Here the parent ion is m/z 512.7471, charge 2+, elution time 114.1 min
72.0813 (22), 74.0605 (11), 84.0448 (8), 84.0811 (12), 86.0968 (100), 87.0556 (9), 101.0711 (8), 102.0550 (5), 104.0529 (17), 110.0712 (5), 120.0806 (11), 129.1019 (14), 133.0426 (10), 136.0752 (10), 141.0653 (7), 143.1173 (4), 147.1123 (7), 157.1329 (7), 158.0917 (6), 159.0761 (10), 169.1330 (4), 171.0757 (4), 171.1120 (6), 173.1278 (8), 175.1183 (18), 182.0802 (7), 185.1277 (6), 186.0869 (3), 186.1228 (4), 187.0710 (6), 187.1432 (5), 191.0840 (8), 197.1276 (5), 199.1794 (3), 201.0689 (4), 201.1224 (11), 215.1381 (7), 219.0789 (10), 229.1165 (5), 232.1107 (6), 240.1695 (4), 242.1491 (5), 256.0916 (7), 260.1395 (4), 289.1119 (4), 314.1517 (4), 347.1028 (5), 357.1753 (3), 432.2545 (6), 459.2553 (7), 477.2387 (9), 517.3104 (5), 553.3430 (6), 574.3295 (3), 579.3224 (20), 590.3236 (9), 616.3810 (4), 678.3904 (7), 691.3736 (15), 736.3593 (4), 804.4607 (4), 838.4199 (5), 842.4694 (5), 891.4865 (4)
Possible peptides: {"GEC(cam)VFASVR": "99%"}
Elemental formula: C43H69N13O14S
Intensity explained: 25%
Bonds covered: 5 of 8
Observed mass: 1023.480 Da
Order taken from the database: G1-E2, A6-V8
Fragment matches: 175.1183 [y1]; 432.2545 [y4]; 579.3224 [y5]; 678.3904 [y6]; 838.4199 [y7]; 187.0710 [b2]; 347.1028 [b3]; 158.0917 [y1-NH3]; 159.0761 [a2]; 72.0813 [immonium V]; 84.0448 [immonium E-H2O]; 102.0550 [immonium E]; 120.0806 [immonium F]; 133.0426 [immonium C(cam)]

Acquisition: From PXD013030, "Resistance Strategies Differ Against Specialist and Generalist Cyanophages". Recorded for this sample: organism: Synechococcus; treatment: cyanophage infection. The digesting enzyme was trypsin. Spectra were recorded on Q Exactive using HCD fragmentation.